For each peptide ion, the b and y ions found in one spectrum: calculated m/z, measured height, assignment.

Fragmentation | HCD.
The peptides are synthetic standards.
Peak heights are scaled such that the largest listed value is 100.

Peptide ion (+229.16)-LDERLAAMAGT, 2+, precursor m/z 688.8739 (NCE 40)
120.0655	20	y1
177.0870	13	y2
248.1241	4	y3
343.2543	43	b1
428.7581	9	b5(2+)
458.2812	100	b2
464.2767	24	b6(2+)
499.7953	48	b7(2+)
565.3155	41	b8(2+)
587.3238	27	b3
600.8340	21	b9(2+)
629.3448	17	b10(2+)
743.4249	6	b4
790.4240	15	y8
919.4666	78	y9
927.5461	4	b6
998.5832	8	b7
1034.4935	8	y10
1129.6237	5	b8

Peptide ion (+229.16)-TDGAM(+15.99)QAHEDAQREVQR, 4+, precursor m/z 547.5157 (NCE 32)
175.1190	20	y1
303.1775	4	y2
331.2179	3	b1
344.1985	1	y5(2+)
402.2459	9	y3
423.2094	33	y10(3+)
443.7463	58	y7(2+)
446.2448	18	b2
446.8885	7	y11(3+)
489.5747	2	y12(3+)
501.2598	24	y8(2+)
503.2663	38	b3
529.2504	3	b8(2+)
531.2885	11	y4
538.5865	4	y13(3+)
562.2655	2	y14(3+)
565.7811	51	y9(2+)
574.3034	89	b4
593.7717	2	b9(2+)
595.9390	1	b14(3+)
628.9618	1	b15(3+)
634.3105	100	y10(2+)
651.2851	7	b10(2+)
669.8291	67	y11(2+)
671.6479	2	b16(3+)
686.8036	2	b11(2+)
721.3388	18	b5
733.8584	24	y12(2+)
807.3761	1	y13(2+)
849.3974	7	b6
886.4854	5	y7
920.4345	8	b7

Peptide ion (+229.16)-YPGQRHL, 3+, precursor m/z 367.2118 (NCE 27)
132.1019	24	y1
269.1608	10	y2
354.2010	19	y6(2+)
393.2336	92	b1
416.2374	89	b5(2+)
425.2619	25	y3
484.7668	100	b6(2+)
547.3077	17	b3
553.3205	11	y4
610.3420	17	y5
707.3947	6	y6
831.4675	12	b5

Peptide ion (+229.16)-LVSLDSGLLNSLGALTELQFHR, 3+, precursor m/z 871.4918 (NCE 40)
175.1190	40	y1
312.1779	10	y2
343.2543	43	b1
442.3227	31	b2
459.2463	8	y3
529.3547	24	b3
587.3049	7	y4
642.4388	20	b4
700.3889	16	y5
757.4657	48	b5
829.4315	7	y6
844.4977	20	b6
901.5192	100	b7
930.4792	20	y7
1014.6033	59	b8
1043.5632	15	y8
1127.6874	10	b9
1171.6218	35	y10
1284.7059	6	y11
1371.7379	6	y12
1485.7809	8	y13

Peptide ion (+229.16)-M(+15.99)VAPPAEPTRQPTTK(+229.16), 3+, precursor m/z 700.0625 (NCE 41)
376.2757	33	y1
377.2056	27	b1
476.2740	16	b2
477.3234	18	y2
480.2954	7	y6(2+)
547.3112	27	b3
578.3711	14	y3
579.3456	70	y8(2+)
643.8669	2	y9(2+)
644.3639	3	b4
648.3526	3	b10(2+)
675.4238	71	y4
679.3855	59	y10(2+)
727.9119	29	y11(2+)
776.4382	100	y12(2+)
803.4824	16	y5
811.9568	29	y13(2+)
812.4538	28	b6
861.4910	15	y14(2+)
941.4964	12	b7
1157.6840	12	y8
1286.7266	3	y9
1357.7637	3	y10
1454.8164	13	y11
1551.8693	12	y12
1722.9047	6	b14

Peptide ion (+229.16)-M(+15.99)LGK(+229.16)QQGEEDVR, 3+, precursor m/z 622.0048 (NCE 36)
175.1190	11	y1
274.1874	100	y2
377.2056	2	b1
389.2143	2	y3
452.7881	1	b4(2+)
516.8174	1	b5(2+)
518.2569	2	y4
580.8467	2	b6(2+)
673.8788	2	b8(2+)
687.8624	4	y10(2+)
704.3210	2	y6
738.4001	1	b9(2+)
744.4044	4	y11(2+)
795.9135	23	b10(2+)
832.3795	1	y7
845.4478	1	b11(2+)
1487.8015	1	y11

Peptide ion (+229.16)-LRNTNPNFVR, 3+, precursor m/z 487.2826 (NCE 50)
175.1190	100	y1
250.1813	19	b2(2+)
274.1874	16	y2
307.2028	6	b3(2+)
316.6794	2	y5(2+)
343.2543	26	b1
357.7266	8	b4(2+)
414.7481	40	b5(2+)
421.2558	13	y3
463.2745	11	b6(2+)
499.3554	4	b2
520.2960	11	b7(2+)
535.2987	11	y4
613.3983	1	b3
632.3515	18	y5
643.3644	1	b9(2+)
714.4460	2	b4
746.3944	2	y6
828.4889	6	b5
847.4421	2	y7
961.4850	2	y8
1039.5846	2	b7

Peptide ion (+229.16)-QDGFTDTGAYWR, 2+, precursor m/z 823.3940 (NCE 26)
175.1190	19	y1
358.2288	18	b1
361.1983	3	y2
473.2557	63	b2
524.2616	2	y3
530.2772	4	b3
652.3202	3	y5
677.3456	6	b4
753.3679	100	y6
778.3933	7	b5
868.3948	5	y7
893.4202	86	b6
969.4424	6	y8
994.4679	3	b7
1051.4894	4	b8
1122.5265	15	b9
1173.5323	49	y10
1285.5898	19	b10
1288.5593	18	y11
1471.6691	8	b11

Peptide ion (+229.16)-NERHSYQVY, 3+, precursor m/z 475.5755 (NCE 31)
182.0812	16	y1
281.1496	3	y2
383.7115	2	b4(2+)
427.2275	10	b5(2+)
473.2557	1	b2
508.7592	35	b6(2+)
572.7885	100	b7(2+)
622.3227	9	b8(2+)
629.3568	1	b3
1016.5111	3	b6
1144.5697	2	b7

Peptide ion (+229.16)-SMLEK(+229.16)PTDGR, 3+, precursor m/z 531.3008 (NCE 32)
175.1190	3	y1
232.1404	66	y2
317.2022	2	b1
448.2427	2	b2
451.7665	5	y6(2+)
516.2878	2	y7(2+)
524.3173	18	b5(2+)
545.2678	3	y5
561.3268	2	b3
572.8436	2	b6(2+)
623.3675	2	b7(2+)
638.3500	2	y9(2+)
680.8810	100	b8(2+)
690.3694	4	b4
709.3917	6	b9(2+)

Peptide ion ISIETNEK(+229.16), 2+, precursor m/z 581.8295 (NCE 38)
201.1234	51	b2
314.2074	4	b3
376.2757	87	y1
505.3183	47	y2
619.3613	55	y3
720.4089	100	y4
849.4515	68	y5
962.5356	9	y6
1049.5676	11	y7

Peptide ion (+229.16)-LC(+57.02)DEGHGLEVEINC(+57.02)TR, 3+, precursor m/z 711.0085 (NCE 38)
175.1190	30	y1
276.1666	5	y2
343.2543	14	b1
436.1973	8	y3
471.2211	57	b6(2+)
499.7318	89	b7(2+)
503.2849	8	b2
550.2402	17	y4
556.2738	14	b8(2+)
618.3119	70	b3
620.7951	22	b9(2+)
663.3243	29	y5
664.3248	10	y11(2+)
670.3293	5	b10(2+)
734.8506	5	b11(2+)
747.3544	34	b4
792.3669	32	y6
804.3759	100	b5
891.4353	31	y7
941.4348	4	b6
998.4563	3	b7
1020.4778	29	y8
1133.5619	13	y9
1190.5834	33	y10